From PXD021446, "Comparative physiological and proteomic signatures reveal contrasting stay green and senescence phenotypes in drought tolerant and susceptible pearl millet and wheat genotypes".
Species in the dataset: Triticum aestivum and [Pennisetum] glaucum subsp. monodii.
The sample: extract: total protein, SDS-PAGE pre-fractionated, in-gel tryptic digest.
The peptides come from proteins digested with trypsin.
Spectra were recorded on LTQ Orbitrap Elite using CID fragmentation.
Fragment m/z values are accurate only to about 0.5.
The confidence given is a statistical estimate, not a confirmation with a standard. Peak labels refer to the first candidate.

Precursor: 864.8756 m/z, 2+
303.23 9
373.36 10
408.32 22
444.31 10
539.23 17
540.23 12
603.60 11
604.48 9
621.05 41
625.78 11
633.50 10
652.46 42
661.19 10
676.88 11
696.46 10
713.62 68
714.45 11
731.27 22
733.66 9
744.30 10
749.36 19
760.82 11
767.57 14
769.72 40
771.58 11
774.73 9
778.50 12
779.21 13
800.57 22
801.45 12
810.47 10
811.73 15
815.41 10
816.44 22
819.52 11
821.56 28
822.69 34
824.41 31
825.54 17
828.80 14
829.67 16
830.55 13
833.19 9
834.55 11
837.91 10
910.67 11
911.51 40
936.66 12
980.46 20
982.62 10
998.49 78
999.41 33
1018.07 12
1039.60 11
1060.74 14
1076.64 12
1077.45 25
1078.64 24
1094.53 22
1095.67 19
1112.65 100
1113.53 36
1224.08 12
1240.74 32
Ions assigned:
- y4, 408.32
- y5 +M, 539.23
- y6 +L, 652.46
- y7 +D, 767.57
- y8 +G, 824.41
- y9 +S, 911.51
- y10 +S, 998.49
- y11 +N, 1112.65
- y12 +K, 1240.74
- y12^2, 621.05
- y15^2 +EGE, 778.50
- b2 +(ac)-ME, 303.23
- b6, 731.27
- b10, 1077.45
- y7-18, 749.36
- y10-18, 980.46
- y11-18, 1094.53
- y8+i, 825.54
- y10+i, 999.41
- y11-18+i, 1095.67
- y11+i, 1113.53
Sequence: (ac)-MEGEKNSSGDLMSSSK
Chance of being right: 0.99
Mods: acetylation on the N-terminus
Molecular formula: C67H113N19O30S2
Precursor mass error: +1.4 ppm
Explained intensity: 50%
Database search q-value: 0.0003
Measured neutral mass: 1727.737 Da
Order taken from the database: G3-E4, S13-K16